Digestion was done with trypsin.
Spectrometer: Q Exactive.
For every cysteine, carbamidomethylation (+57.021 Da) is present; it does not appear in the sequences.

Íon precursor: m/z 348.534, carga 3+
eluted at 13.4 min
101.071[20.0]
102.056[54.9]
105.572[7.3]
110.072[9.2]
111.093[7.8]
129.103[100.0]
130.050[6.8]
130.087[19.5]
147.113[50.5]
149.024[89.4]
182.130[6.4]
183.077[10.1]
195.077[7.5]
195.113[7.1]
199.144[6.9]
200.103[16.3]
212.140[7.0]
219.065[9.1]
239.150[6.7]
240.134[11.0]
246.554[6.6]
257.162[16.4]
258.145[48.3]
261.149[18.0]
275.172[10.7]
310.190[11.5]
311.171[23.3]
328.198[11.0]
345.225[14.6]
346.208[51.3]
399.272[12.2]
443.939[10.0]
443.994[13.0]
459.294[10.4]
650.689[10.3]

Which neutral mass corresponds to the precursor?
With 1.00728 as the proton mass, (m/z − 1.00728) × 3 = 1042.580 Da.

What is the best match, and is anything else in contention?
KAQQELAQK (high, 99%)

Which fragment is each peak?
- imm Q, 101.071
- imm E, 102.056
- y1-18, 129.103
- y1-17, 130.087
- y1, 147.113
- b2-18, 182.130
- y2-18, 257.162
- y2-17, 258.145
- y2, 275.172
- b3-18, 310.190
- b3-17, 311.171
- b3, 328.198
- y3, 346.208
- y4, 459.294

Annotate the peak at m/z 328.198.
That's b3 at m/z 328.198, in other words the first 3 residues (KAQ), charge 1+.

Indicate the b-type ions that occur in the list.
b3.

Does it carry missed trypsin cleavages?
1 found, after K1.

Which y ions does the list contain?
y1, y2, y3 and y4.